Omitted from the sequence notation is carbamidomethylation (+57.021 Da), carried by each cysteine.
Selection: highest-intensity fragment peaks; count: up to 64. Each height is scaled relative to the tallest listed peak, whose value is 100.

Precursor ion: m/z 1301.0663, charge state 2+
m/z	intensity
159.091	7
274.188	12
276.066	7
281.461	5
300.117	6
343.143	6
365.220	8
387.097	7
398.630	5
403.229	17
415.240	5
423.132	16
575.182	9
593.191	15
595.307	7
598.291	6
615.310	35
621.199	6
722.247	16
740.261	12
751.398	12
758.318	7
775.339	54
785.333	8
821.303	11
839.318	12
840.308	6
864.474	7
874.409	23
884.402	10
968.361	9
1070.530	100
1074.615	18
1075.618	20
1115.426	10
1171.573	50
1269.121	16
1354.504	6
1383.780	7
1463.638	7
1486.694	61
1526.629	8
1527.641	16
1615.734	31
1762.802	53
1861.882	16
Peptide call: TSECDFVFEWETPVVCPDEVR
Probability: 0.99
Elemental formula: C114H165N27O39S2; Calculated monoisotopic mass: 2600.1199 Da; Explained intensity: 74%; Backbone bonds with an ion: 12 of 20; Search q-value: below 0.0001; Protein match: Cation-independent mannose-6-phosphate receptor (IGF2R, P11717); Location: 1780-1800; Species: Homo sapiens; Neutral mass: 2600.118 Da; Stretches of unproven order: T1-D5, W10-E11, P13-V14, P17-D18, V20-R21
What each peak is: imm. W at 159.091; y2 at 274.188; internal CD at 276.066; b3-H2O at 300.117; y3 at 403.229; internal CDF at 423.132; b5-H2O at 575.182; b5 at 593.191; y5-NH3 at 598.291; y5 at 615.310; b6-H2O at 722.247; b6 at 740.261; y6-NH3 at 758.318; y6 at 775.339; b7-H2O at 821.303; b7 at 839.318; y7 at 874.409; y9 at 1070.530; b9 at 1115.426; y10 at 1171.573; y12 at 1486.694; y13 at 1615.734; y14 at 1762.802; y15 at 1861.882

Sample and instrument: The origin of the sample is Homo sapiens. Sample details: material: retinal pigment epithelium, organelle-enriched fraction; clinical group: early AMD (Minnesota Grading System stage 2). For digestion, trypsin was used. Recorded on Orbitrap Fusion Lumos.